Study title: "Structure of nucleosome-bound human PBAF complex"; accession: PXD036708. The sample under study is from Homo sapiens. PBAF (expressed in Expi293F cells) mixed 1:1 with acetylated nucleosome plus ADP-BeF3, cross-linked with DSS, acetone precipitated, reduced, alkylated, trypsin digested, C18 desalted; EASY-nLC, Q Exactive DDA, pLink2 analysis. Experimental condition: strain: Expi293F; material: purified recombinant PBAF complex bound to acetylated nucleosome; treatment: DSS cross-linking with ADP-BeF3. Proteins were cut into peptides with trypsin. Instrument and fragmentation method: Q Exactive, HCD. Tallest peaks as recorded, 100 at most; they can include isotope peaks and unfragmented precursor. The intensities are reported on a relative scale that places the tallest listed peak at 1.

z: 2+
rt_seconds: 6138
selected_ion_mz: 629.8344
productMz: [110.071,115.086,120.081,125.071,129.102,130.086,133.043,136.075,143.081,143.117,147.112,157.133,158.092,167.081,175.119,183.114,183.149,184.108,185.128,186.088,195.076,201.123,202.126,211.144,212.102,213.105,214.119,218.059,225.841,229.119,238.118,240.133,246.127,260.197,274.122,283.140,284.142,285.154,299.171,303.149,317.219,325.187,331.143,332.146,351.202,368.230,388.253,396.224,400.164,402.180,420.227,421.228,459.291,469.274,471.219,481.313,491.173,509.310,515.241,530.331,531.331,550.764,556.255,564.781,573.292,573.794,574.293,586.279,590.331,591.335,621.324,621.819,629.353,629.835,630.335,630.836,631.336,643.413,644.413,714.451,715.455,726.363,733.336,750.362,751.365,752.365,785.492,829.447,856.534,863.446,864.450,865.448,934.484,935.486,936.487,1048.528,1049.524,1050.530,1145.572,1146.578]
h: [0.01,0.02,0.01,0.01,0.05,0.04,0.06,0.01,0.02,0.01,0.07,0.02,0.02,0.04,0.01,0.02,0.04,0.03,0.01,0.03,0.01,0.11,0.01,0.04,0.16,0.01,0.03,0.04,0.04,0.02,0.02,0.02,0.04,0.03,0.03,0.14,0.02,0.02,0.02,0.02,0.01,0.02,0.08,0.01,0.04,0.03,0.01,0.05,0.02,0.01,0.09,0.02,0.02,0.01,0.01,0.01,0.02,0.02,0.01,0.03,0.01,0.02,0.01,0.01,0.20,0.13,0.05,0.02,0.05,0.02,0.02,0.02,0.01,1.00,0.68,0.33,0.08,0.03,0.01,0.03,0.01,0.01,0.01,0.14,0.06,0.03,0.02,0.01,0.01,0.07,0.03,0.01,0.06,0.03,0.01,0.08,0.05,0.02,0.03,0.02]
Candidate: IPNAIC(cam)GIC(cam)LK - 0.99
Mods: carbamidomethylation on C6 and carbamidomethylation on C9; Elemental formula: C54H95N15O15S2; Monoisotopic mass: 1257.6573 Da; Precursor error: -2.5 ppm; Explained intensity: 77%; Organism: Homo sapiens; Cleavage: one end was not made by the enzyme; Order not shown by the fragments: none
Interpreted peaks: [(129.10, "y1-H2O"), (130.09, "y1-NH3"), (133.04, "imm. C(cam)"), (147.11, "y1"), (183.15, "a2"), (211.14, "b2"), (260.20, "y2"), (283.14, "int. PNA"), (284.14, "int. PNA iso1"), (299.17, "int. NAI"), (325.19, "b3"), (331.14, "int. IC(cam)G"), (332.15, "int. IC(cam)G iso1"), (368.23, "a4"), (396.22, "b4"), (402.18, "int. AIC(cam)G"), (420.23, "y3"), (421.23, "y3 iso1"), (481.31, "a5"), (491.17, "int. C(cam)GIC(cam)"), (509.31, "b5"), (556.26, "int. PNAIC(cam)"), (564.78, "y10-NH3(2+)"), (573.29, "y10(2+)"), (573.79, "y10(2+) iso1"), (574.29, "y10(2+) iso2"), (590.33, "y5"), (591.34, "y5 iso1"), (621.32, "p-NH3(2+)"), (629.84, "p(2+)"), (630.34, "p(2+) iso1"), (630.84, "p(2+) iso2"), (631.34, "p(2+) iso3"), (726.36, "b7"), (733.34, "y6-NH3"), (750.36, "y6"), (751.37, "y6 iso1"), (752.37, "y6 iso2"), (863.45, "y7"), (864.45, "y7 iso1"), (865.45, "y7 iso2"), (934.48, "y8"), (935.49, "y8 iso1"), (936.49, "y8 iso2"), (1048.53, "y9"), (1049.52, "y9 iso1"), (1050.53, "y9 iso2"), (1145.57, "y10"), (1146.58, "y10 iso1")]